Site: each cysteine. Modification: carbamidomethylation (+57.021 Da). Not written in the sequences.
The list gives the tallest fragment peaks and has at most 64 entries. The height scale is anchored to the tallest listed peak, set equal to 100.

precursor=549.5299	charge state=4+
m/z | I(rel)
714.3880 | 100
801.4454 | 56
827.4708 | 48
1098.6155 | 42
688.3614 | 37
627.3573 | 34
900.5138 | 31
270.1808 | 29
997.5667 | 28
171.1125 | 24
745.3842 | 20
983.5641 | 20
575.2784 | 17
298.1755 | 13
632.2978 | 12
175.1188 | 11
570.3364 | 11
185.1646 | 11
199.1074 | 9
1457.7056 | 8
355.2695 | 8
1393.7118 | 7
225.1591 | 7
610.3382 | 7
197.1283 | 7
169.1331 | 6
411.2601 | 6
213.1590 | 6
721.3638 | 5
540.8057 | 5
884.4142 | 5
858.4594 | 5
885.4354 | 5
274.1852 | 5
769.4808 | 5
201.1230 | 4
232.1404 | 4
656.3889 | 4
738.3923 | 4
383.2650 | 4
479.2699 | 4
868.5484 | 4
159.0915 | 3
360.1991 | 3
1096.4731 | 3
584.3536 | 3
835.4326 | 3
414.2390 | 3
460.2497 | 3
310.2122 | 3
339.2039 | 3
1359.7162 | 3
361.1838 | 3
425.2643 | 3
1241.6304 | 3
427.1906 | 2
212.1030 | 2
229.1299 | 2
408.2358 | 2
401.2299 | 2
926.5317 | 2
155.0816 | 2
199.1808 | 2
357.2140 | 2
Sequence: (+43.01)-RPKANQSEVM(+15.99)HIIGDVEGR [60%] or RPK(+43.01)ANQSEVM(+15.99)HIIGDVEGR [25%]
Too few site-determining ions to place the modification firmly.
From protein: Ribose-phosphate pyrophosphokinase (prs, Q9HVC5); Location: 195-213; Measured neutral mass: 2194.090 Da
Explained peaks, assuming the first: y1 175.12; y2 232.14; y3 361.18; b3-17 408.24; b3 425.26; y4 460.25; b4-17 479.27; y5 575.28; b5 610.34; y6 632.30; b6-17 721.36; b6 738.39; y7 745.38; y8 858.46; y11 1241.63; y13-64 1393.71; y13 1457.71

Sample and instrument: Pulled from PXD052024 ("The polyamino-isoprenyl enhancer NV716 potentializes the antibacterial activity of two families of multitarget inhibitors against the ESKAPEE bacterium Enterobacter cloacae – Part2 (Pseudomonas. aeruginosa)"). Source species: Pseudomonas aeruginosa BWHPSA046. Sample details: strain: PAO1; material: total cell lysate; extract: streptavidin enrichment of desthiobiotin-clicked proteins. The peptides come from proteins digested with trypsin. For these measurements the instrument was Q Exactive Plus. The software merged each recognised isotope cluster into one peak at charge 1.